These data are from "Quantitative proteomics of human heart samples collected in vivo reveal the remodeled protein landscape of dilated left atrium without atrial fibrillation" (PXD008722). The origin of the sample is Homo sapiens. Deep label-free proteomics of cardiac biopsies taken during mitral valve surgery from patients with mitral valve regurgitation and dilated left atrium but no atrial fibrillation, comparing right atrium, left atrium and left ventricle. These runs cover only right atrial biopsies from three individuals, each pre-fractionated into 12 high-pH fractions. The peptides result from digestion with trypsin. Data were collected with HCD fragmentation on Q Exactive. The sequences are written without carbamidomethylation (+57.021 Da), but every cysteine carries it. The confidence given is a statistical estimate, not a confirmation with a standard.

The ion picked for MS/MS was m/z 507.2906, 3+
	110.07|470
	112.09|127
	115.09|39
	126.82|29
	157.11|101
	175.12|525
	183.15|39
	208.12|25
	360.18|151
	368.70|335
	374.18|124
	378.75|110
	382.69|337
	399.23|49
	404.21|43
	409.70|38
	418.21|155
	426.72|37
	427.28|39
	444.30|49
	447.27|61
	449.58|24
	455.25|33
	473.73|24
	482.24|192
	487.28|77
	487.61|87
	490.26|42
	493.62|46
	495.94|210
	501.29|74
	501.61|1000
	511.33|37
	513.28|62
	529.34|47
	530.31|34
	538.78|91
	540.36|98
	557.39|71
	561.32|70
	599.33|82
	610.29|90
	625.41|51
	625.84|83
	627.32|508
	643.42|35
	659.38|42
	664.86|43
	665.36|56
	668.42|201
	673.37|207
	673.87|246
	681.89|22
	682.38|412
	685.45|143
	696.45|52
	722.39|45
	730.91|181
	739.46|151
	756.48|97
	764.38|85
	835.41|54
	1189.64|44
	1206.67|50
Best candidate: RLENNHAQLLRR
Confidence: confident, 99%
Error: +0.5 ppm
Bonds covered: 11 of 11
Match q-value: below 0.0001
Protein match: Caveolae-associated protein 2 (CAVIN2, O95810)
Protein's organism: Homo sapiens
Stretches of unproven order: none
Annotated peaks:
m/z 175.12: y1
m/z 444.30: y3
m/z 557.39: y4
m/z 685.45: y5
m/z 756.48: y6
m/z 378.75: y6++
m/z 447.27: y7++
m/z 561.32: y9++
m/z 625.84: y10++
m/z 682.38: y11++
m/z 455.25: y11+++
m/z 399.23: b3
m/z 513.28: b4
m/z 627.32: b5
m/z 764.38: b6
m/z 382.69: b6++
m/z 835.41: b7
m/z 418.21: b7++
m/z 482.24: b8++
m/z 538.78: b9++
m/z 1189.64: b10
m/z 673.37: b11++
m/z 157.11: y1-H2O
m/z 427.28: y3-NH3
m/z 540.36: y4-NH3
m/z 668.42: y5-NH3
m/z 739.46: y6-NH3
m/z 673.87: y11-NH3++
m/z 610.29: b5-NH3
m/z 374.18: b6-NH3++
m/z 409.70: b7-NH3++
m/z 473.73: b8-NH3++
m/z 664.86: b11-NH3++
m/z 599.33: a5
m/z 501.29: prec-H2O+++
m/z 501.61: prec-NH3+++
m/z 511.33: int QLLR
m/z 110.07: immonium H
m/z 112.09: immonium R-NH3
m/z 665.36: b11-NH3++ M+1